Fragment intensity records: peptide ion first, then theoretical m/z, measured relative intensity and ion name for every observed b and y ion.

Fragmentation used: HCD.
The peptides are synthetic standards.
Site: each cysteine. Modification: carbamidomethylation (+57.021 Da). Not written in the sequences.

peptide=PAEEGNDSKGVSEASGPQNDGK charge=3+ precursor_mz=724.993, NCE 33
147.113 10 y1
169.097 98 b2
204.134 56 y2
298.140 58 b3
319.161 25 y3
329.661 11 y6^2
358.172 5 y7^2
401.688 6 y8^2
427.182 34 b4
433.204 42 y4
484.204 27 b5
493.215 17 b10^2
542.749 4 b11^2
561.263 5 y5
586.265 3 b12^2
598.247 9 b6
623.289 8 y13^2
650.786 3 b13^2
658.315 68 y6
686.305 5 b14^2
687.336 13 y14^2
713.274 36 b7
715.337 75 y7
729.821 4 b15^2
730.852 22 y15^2
758.332 3 b16^2
788.366 8 y16^2
800.306 15 b8
802.369 100 y8
845.387 4 y17^2
873.406 65 y9
873.898 32 y18^2
928.401 9 b9
938.419 24 y19^2
985.422 27 b10
1002.449 28 y10
1002.941 35 y20^2
1038.459 47 y21^2
1084.491 10 b11
1089.481 90 y11
1171.523 4 b12
1188.549 12 y12
1245.571 52 y13
1371.602 3 b14
1373.666 8 y14
1460.698 7 y15
1515.656 3 b16

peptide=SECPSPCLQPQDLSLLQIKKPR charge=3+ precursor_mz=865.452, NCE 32
175.119 20 y1
217.082 24 b2
272.172 30 y2
377.113 31 b3
400.267 18 y3
498.340 13 y8^2
528.362 21 y4
641.446 19 y5
719.941 13 y12^2
768.467 69 y13^2
769.504 31 y6
832.496 11 y14^2
882.588 22 y7
969.054 13 y16^2
1017.580 75 y17^2
1061.096 16 y18^2
1082.704 24 y9
1109.622 46 y19^2
1195.788 29 y10
1310.815 16 y11
1535.927 100 y13

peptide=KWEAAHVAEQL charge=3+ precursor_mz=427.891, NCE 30
132.102 30 y1
315.182 6 b2
348.687 5 y6^2
362.182 69 b6^2
411.716 44 b7^2
444.224 3 b3
447.235 100 b8^2
511.756 43 b9^2
575.786 6 b10^2
586.298 12 b5
723.357 28 b6
822.426 10 b7
893.463 2 b8
1022.505 6 b9

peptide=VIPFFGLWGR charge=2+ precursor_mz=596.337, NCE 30
175.119 1 y1
213.160 14 b2
232.140 3 y2
310.213 1 b3
368.200 1 y6^2
418.220 8 y3
441.735 1 y7^2
490.261 100 y8^2
531.304 4 y4
546.803 2 y9^2
588.325 28 y5
735.394 77 y6
882.462 31 y7
979.515 77 y8

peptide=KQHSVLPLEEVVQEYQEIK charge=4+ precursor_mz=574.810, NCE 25
147.113 9 y1
260.197 5 y2
340.684 2 y5^2
347.206 9 b6^2
387.880 3 b10^3
389.239 5 y3
395.732 2 b7^2
420.903 4 b11^3
452.274 7 b8^2
453.926 3 b12^3
469.235 12 y7^2
516.795 17 b9^2
517.298 13 y4
518.769 8 y8^2
539.626 2 b14^3
568.303 5 y9^2
580.320 4 b5
581.317 100 b10^2
630.851 87 b11^2
680.385 39 b12^2
693.404 9 b6
723.379 2 y18^3
744.414 6 b13^2
790.457 3 b7
802.414 4 y13^2
808.936 8 b14^2
809.404 33 y6
937.463 35 y7
1019.018 2 b17^2
1020.536 2 y17^2
1036.531 9 y8
1161.626 3 b10

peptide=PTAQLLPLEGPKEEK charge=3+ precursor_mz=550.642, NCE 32
147.113 21 y1
199.108 34 b2
270.145 9 b3
276.155 22 y2
315.676 2 y5^2
344.187 22 y6^2
398.203 49 b4
405.198 5 y3
408.709 4 y7^2
511.287 74 b5
513.777 88 y9^2
533.293 4 y4
570.319 20 y10^2
624.372 47 b6
626.861 8 y11^2
630.346 14 y5
687.367 39 y6
687.885 12 b13^2
690.890 9 y12^2
726.409 23 y13^2
752.406 8 b14^2
776.933 17 y14^2
816.410 33 y7
834.508 3 b8
929.494 13 y8
1026.547 100 y9
1139.631 11 y10
1252.715 4 y11